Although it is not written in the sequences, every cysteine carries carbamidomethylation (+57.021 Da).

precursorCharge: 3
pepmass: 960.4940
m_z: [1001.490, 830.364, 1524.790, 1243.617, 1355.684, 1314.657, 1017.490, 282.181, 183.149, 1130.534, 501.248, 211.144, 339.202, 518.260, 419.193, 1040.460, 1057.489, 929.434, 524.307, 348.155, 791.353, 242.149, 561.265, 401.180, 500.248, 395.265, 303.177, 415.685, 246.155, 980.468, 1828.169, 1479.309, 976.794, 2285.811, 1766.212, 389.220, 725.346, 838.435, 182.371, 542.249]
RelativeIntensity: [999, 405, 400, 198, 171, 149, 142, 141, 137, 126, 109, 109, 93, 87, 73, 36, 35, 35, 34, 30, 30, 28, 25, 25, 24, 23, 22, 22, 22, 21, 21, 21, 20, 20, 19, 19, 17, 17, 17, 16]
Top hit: EFAAVLQEEPLQPLALEPLTEEEQR
Confidence in the match: confident
Runners-up: n/a
Modified residues: none | Calculated monoisotopic mass: 2878.4600 Da | Share of listed intensity explained: 81% | Backbone bonds with an ion: 12 of 24 | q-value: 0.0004 | Observed mass: 2878.460 Da | Order taken from the database: E1-A3, L6-E9, P10-Q12, P13-L14, P18-L19, T20-E21, Q24-R25
Peak annotations:
m/z 183.149: internal-PL-28
m/z 211.144: internal-PL
m/z 242.149: internal-LQ
m/z 282.181: internal-PLA
m/z 303.177: y2
m/z 339.202: internal-PLQ
m/z 348.155: b3
m/z 389.220: internal-FAAV
m/z 395.265: internal-PLAL
m/z 401.180: b4-18
m/z 419.193: b4
m/z 500.248: b5-18
m/z 501.248: y8^2
m/z 518.260: b5
m/z 524.307: internal-PLALE
m/z 561.265: y4
m/z 791.353: y6
m/z 1001.490: y8
m/z 1017.490: b9
m/z 1130.534: y9
m/z 1243.617: y10
m/z 1314.657: y11
m/z 1355.684: b12
m/z 1524.790: y13

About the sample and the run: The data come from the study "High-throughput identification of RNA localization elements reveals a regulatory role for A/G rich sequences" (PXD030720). The sample was prepared from Mus musculus. Desthiobiotinylated in vitro transcribed RNA probes on streptavidin beads incubated with differentiated CAD or N2a cell lysate; eluates TCA-precipitated, microwave-assisted trypsin digestion; nanoAcquity UPLC with Q Exactive, HCD; MaxQuant label-free. Protein cleavage by trypsin. MS instrument: Q Exactive HF. These are deconvoluted peaks, so an ion of higher charge, the precursor included, can appear at its 1+ m/z.